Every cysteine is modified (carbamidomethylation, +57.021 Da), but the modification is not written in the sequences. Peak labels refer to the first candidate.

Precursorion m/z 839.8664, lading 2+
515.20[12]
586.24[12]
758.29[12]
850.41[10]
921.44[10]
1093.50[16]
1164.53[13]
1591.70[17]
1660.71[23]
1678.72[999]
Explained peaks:
850.41 y8
921.44 y9
1093.50 y11
1164.53 y12
1591.70 y16
515.20 b5
586.24 b6
758.29 b8
1678.72 precursor
Best hit: SPDQSAGDASDSSVLDK
Confidence: 90%
Theoretical neutral mass: 1677.7330 Da
Mass error: -8.8 ppm
Cleavages seen: 5 of 16
From protein: Dihydroorotate dehydrogenase (quinone), mitochondrial (PDIGIT_LOCUS10199, A0A9W4ULJ8)
Position in protein: 425-441
Taxon: Periconia digitata

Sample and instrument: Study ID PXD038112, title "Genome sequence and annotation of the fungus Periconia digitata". Species of origin: Periconia digitata. Sample conditions: strain: Y3 (CNCM I-4278); material: mycelium. The protease used was trypsin. Instrument = timsTOF Pro.